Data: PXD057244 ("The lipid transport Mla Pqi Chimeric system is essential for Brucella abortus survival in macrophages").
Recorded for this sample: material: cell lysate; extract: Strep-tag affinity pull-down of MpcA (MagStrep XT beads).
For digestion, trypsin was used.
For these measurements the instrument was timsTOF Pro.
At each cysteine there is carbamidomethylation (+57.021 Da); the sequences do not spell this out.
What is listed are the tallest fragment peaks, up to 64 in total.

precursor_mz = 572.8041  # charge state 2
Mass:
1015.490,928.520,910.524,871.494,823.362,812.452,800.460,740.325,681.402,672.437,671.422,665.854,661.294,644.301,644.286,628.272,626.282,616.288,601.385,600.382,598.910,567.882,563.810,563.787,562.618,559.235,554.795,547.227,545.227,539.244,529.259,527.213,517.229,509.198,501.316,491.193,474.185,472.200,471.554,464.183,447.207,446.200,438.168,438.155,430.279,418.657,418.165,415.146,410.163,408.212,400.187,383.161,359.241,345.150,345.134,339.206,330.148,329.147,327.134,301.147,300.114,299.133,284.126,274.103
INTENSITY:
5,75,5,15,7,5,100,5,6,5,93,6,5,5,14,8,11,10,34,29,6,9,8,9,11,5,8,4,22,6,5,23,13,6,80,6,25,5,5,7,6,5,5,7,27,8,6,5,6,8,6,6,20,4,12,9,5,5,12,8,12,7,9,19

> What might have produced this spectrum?
* SEGAEAVAAAIR	99%

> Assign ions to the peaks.
274.103: b3+ | 327.134: b4-H2O+ | 329.147: internal GAEA | 345.134: b4+ | 359.241: y3+ | 430.279: y4+ | 474.185: b5+ | 501.316: y5+ | 527.213: b6-H2O+ | 545.227: b6+ | 563.787: parent-H2O++ | 600.382: y6+ | 616.288: a7+ | 626.282: b7-H2O+ | 644.286: b7+ | 671.422: y7+ | 800.460: y8+ | 871.494: y9+ | 910.524: y10-H2O+ | 928.520: y10+

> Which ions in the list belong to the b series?
b3, b4, b5, b6 and b7.

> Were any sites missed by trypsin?
No missed sites.

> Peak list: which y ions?
y3, y4, y5, y6, y7, y8, y9 and y10.

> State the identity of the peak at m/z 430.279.
m/z 430.279 corresponds to y4+, i.e. the last 4 residues (AAIR), charge 1+.